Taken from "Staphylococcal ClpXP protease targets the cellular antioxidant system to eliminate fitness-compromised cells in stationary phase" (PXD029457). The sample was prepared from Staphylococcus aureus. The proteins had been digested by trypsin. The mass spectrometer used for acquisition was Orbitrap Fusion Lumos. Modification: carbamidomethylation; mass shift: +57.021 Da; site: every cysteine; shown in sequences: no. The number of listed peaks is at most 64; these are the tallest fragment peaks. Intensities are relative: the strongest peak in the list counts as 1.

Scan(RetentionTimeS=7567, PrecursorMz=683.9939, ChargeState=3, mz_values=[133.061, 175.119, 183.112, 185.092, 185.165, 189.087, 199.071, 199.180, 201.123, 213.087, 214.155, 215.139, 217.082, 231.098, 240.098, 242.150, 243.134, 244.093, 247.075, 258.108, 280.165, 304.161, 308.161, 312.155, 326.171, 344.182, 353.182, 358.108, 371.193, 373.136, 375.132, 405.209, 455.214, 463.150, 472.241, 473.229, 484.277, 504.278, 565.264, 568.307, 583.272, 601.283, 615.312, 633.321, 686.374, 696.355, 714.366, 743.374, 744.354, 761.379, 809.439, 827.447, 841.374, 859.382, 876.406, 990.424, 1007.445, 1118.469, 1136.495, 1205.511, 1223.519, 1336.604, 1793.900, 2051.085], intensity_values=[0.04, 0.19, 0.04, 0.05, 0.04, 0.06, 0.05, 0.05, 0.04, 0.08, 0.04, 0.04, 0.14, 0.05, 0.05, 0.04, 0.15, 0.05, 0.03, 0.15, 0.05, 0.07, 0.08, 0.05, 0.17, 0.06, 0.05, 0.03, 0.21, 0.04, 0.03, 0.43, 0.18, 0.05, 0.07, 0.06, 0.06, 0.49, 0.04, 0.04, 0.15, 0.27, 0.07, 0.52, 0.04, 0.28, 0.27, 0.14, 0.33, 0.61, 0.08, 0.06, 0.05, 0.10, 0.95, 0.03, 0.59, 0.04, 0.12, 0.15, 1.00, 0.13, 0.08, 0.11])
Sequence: ETLEQIISEMDQEVTER
Confidence: firm, 99%
Runners-up: n/a
Modifications: none; Theoretical neutral mass: 2048.9572 Da; Precursor mass error: +1.3 ppm; Share of listed intensity explained: 94%; Bond coverage: 15 of 16; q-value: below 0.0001; Neutral mass: 2048.960 Da
Assignments: y1+ (175.119) | internal IS-H2O (183.112) | internal SE-CO (189.087) | internal SE-H2O (199.071) | internal IS (201.123) | b2-H2O+ (213.087) | internal QI-CO (214.155) | internal TL (215.139) | internal SE (217.082) | b2+ (231.098) | internal EQ-H2O (240.098) | internal QI (242.150) | internal LE (243.134) | internal DQ (244.093) | internal MD (247.075) | internal EQ (258.108) | y2+ (304.161) | y5-H2O++ (308.161) | b3-H2O+ (326.171) | b3+ (344.182) | internal LEQ-H2O (353.182) | internal LEQ (371.193) | internal DQE (373.136) | internal MDQ (375.132) | y3+ (405.209) | b4-H2O+ (455.214) | internal SEMD (463.150) | internal TLEQ (472.241) | b4+ (473.229) | internal LEQI (484.277) | y4+ (504.278) | b5-H2O+ (583.272) | b5+ (601.283) | y5-H2O+ (615.312) | y5+ (633.321) | a6+ (686.374) | b6-H2O+ (696.355) | b6+ (714.366) | y6-H2O+ (743.374) | y6-NH3+ (744.354) | y6+ (761.379) | b7-H2O+ (809.439) | b7+ (827.447) | y7-NH3+ (859.382) | y7+ (876.406) | y8-NH3+ (990.424) | y8+ (1007.445) | y9-H2O+ (1118.469) | y9+ (1136.495) | y10-H2O+ (1205.511) | y10+ (1223.519) | y11+ (1336.604)